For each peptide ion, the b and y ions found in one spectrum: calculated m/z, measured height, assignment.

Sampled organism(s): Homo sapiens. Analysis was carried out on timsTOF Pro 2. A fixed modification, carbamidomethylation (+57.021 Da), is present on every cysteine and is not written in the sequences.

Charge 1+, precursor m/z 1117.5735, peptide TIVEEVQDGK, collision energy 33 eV
447.220 ... 100 "y4"; 546.288 ... 44 "y5"; 671.361 ... 52 "b6"; 675.331 ... 61 "y6"; 903.442 ... 46 "y8"
914.447 ... 57 "b8"

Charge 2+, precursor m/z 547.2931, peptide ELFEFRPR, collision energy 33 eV
243.134 ... 38 "b2"; 272.172 ... 100 "y2"; 390.202 ... 37 "b3"; 519.245 ... 31 "b4"; 575.341 ... 25 "y4"
704.384 ... 46 "y5"; 822.414 ... 35 "b6"; 851.452 ... 54 "y6"; 919.467 ... 13 "b7"; 964.536 ... 30 "y7"

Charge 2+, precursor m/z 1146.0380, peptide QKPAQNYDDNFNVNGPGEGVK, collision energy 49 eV
303.203 ... 100 "y3"; 586.320 ... 6 "y6"; 757.384 ... 58 "y8"; 970.495 ... 15 "y10"; 1060.469 ... 23 "b9"

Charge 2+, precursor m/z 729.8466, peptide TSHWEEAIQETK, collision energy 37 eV
326.146 ... 58 "b3"; 512.225 ... 67 "b4"; 641.268 ... 34 "b5"; 689.383 ... 40 "y6"; 770.310 ... 64 "b6"
818.425 ... 44 "y7"; 841.348 ... 66 "b7"; 947.468 ... 74 "y8"; 954.432 ... 94 "b8"; 1133.547 ... 100 "y9"

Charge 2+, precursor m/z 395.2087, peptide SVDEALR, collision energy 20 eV
187.108 ... 10 "b2"; 288.203 ... 1 "y2"; 302.135 ... 8 "b3"; 359.240 ... 21 "y3"; 488.283 ... 23 "y4"
603.310 ... 100 "y5"; 702.378 ... 4 "y6"

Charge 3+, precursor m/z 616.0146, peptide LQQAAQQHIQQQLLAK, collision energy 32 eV
242.150 ... 100 "b2"; 441.246 ... 42 "b4"; 572.377 ... 46 "y5"; 703.399 ... 66 "y12++"; 738.918 ... 72 "y13++"
802.947 ... 39 "y14++"; 828.494 ... 63 "y7"; 850.466 ... 66 "b15++"; 866.976 ... 29 "y15++"; 941.578 ... 34 "y8"
1078.637 ... 75 "y9"; 1146.601 ... 71 "b10"; 1274.660 ... 61 "b11"

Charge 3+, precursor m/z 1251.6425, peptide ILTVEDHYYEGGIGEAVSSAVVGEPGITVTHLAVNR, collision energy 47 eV
289.162 ... 34 "y2"; 388.230 ... 35 "y3"; 459.267 ... 23 "y4"; 486.245 ... 18 "b8++"; 505.791 ... 41 "y9++"
556.334 ... 15 "b5"; 572.352 ... 24 "y5"; 639.370 ... 79 "y12++"; 660.809 ... 24 "b11++"; 671.361 ... 24 "b6"
703.891 ... 42 "y13++"; 709.410 ... 20 "y6"; 732.402 ... 46 "y14++"; 745.862 ... 35 "b13++"; 774.372 ... 23 "b14++"
781.936 ... 25 "y15++"; 808.420 ... 28 "b7"; 810.458 ... 100 "y7"; 831.470 ... 23 "y16++"; 838.894 ... 48 "b15++"
866.989 ... 13 "y17++"; 874.412 ... 27 "b16++"; 909.526 ... 27 "y8"; 910.505 ... 31 "y18++"; 923.947 ... 27 "b17++"
954.021 ... 26 "y19++"; 967.463 ... 23 "b18++"; 971.483 ... 29 "b8"; 1003.555 ... 39 "y20++"; 1010.574 ... 40 "y9"
1010.979 ... 3 "b19++"; 1039.074 ... 29 "y21++"; 1046.497 ... 37 "b20++"; 1096.031 ... 29 "b21++"; 1103.595 ... 17 "y22++"
1123.658 ... 15 "y10"; 1132.106 ... 17 "y23++"; 1134.547 ... 24 "b9"; 1145.566 ... 39 "b22++"; 1174.076 ... 16 "b23++"
1180.680 ... 34 "y11"; 1238.598 ... 21 "b24++"; 1245.669 ... 29 "y26++"; 1263.589 ... 29 "b10"; 1277.732 ... 37 "y12"
1310.190 ... 21 "y27++"; 1320.611 ... 19 "b11"; 1372.177 ... 44 "b27++"; 1377.632 ... 18 "b12"; 1391.722 ... 28 "y28++"
1406.775 ... 6 "y13"; 1463.797 ... 30 "y14"; 1490.716 ... 21 "b13"; 1547.738 ... 8 "b14"; 1562.865 ... 30 "y15"
1591.288 ... 19 "b31++"; 1661.933 ... 11 "y16"; 1676.780 ... 19 "b15"; 1683.349 ... 18 "b33++"

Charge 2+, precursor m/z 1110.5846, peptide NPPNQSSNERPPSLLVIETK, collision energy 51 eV
309.156 ... 70 "b3"; 377.203 ... 56 "y3"; 551.257 ... 100 "b5"; 589.356 ... 52 "y5"; 702.440 ... 30 "y6"
1096.661 ... 58 "y10"; 1124.508 ... 56 "b10"

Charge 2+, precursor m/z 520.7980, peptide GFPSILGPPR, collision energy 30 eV
369.224 ... 74 "y3"; 426.246 ... 75 "y4"; 502.266 ... 100 "b5"; 539.330 ... 82 "y5"; 652.414 ... 31 "y6"
739.446 ... 59 "y7"; 836.499 ... 53 "y8"